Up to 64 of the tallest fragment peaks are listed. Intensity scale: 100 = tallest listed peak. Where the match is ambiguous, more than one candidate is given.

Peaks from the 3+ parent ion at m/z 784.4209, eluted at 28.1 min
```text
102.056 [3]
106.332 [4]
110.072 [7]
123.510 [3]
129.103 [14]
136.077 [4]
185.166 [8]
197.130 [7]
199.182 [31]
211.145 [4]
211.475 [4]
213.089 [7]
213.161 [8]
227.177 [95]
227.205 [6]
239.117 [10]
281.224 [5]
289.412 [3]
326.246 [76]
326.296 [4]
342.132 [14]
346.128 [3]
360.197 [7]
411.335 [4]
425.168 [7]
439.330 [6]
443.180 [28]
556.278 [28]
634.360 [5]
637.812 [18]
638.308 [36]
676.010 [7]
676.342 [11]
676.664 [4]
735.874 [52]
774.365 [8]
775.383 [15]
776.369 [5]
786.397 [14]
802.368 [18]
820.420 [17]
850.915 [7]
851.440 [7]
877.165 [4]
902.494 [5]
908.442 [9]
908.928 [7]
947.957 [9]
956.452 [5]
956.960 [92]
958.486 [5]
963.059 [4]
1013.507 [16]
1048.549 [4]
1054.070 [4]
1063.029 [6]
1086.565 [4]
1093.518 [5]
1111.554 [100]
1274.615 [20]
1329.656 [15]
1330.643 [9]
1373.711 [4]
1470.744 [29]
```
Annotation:
y6: 634.360
y8 +GE: 820.420
y11 +PGH: 1111.554
y11^2: 556.278
y12 +Y: 1274.615
y12^2: 637.812
y14 +PV: 1470.744
y14^2: 735.874
y15^2 +T: 786.397
y16^2 +E: 850.915
y17^2 +D: 908.442
y18^2 +P: 956.960
y19^2 +L: 1013.507
y20^2 +V: 1063.029
b2 +LL: 227.177
b3 +V: 326.246
b4 +L: 439.330
y18-H2O^2: 947.957
a2: 199.182
a4: 411.335
internal LV-CO: 185.166
internal PV: 197.130
internal LP: 211.145
internal PD: 213.089
internal LV: 213.161
internal PDE: 342.132
internal DET: 346.128
internal PVY: 360.197
internal PDET: 443.180
Imm-E: 102.056
Imm-H: 110.072
Imm-Y: 136.077
Shortlist:
* LLVLPDETPVYPGHGESTTIGR (0.99)
Modifications: none; Molecular formula: C105H167N27O34; Share of listed intensity explained: 75%; Backbone bonds with an ion: 11 of 21; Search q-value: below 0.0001; From protein: Beta-lactamase domain protein (DEACI_2376, A0A8S0W8B6); Protein's organism: Acididesulfobacillus acetoxydans; Neutral mass: 2350.241 Da

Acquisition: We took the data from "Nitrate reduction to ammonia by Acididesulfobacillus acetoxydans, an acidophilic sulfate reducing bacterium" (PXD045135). The sample was obtained from Acididesulfobacillus acetoxydans. Sample conditions: strain: DSM 29876; material: cells; medium: anoxic basal medium with glycerol and yeast extract; time: mid-exponential phase; treatment: sulfate as electron acceptor (20 mM sulfate). Enzyme: trypsin. Precursors were fragmented using HCD; instrument: Orbitrap Exploris 480.